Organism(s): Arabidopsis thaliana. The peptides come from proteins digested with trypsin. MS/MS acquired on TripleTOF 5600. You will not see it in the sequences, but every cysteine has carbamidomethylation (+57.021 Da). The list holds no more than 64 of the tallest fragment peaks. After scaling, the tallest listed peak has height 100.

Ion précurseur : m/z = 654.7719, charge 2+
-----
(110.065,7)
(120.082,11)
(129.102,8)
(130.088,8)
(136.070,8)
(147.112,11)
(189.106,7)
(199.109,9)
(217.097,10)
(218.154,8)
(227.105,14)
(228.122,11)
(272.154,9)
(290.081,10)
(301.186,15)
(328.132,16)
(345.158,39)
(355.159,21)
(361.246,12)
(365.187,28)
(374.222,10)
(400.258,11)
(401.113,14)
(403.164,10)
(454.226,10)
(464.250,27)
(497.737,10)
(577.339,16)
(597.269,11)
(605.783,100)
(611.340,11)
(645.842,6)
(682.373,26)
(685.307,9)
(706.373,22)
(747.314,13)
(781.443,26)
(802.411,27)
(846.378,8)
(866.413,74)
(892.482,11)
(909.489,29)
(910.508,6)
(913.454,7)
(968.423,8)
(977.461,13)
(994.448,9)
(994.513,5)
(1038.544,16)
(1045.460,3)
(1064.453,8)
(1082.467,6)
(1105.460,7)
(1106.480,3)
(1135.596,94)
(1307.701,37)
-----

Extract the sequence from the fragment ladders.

Given a precursor m/z of 654.7719 and a charge of 2+, the neutral mass equals 1307.529 Da.

y series, reading in from the C-terminus, initial value water plus a proton (19.018):
y1 147.112: +128.094 = K
y2 218.154: +71.042 = A
y3 365.187: +147.033 = M(+15.99)
y4 464.250: +99.063 = V
y5 577.339: +113.089 = L/I
y6 706.373: +129.034 = E
y7 866.413: +160.040 = C(+57.02)
What remains between the final y ion and the whole peptide (MH+)? 442.12 = a gap, left open

Together the steps give [gap 442.12]CELVM[+15.9949]AK, with each open stretch written as its mass. Each L may be isoleucine.

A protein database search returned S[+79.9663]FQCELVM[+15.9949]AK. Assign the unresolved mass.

442.12 = S[+79.9663]FQ (calculated 442.125)
Total: 1307.529 Da calculated, 1307.529 Da from the precursor.

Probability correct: 99%
What each peak is:
147.112,y1
218.154,y2
365.187,y3
464.250,y4
577.339,y5
706.373,y6
866.413,y7
497.737,y8²⁺
129.102,y1-H2O
130.088,y1-NH3
301.186,y3-CH4SO
400.258,y4-CH4SO
802.411,y7-CH4SO
977.461,y8-NH3
217.097,b2-H3PO4
345.158,b3-H3PO4
747.314,b6-H3PO4
846.378,b7-H3PO4
1064.453,b9-H3PO4
605.783,precursor-H3PO4²⁺
290.081,int. CE
403.164,int. CEL
120.082,immonium F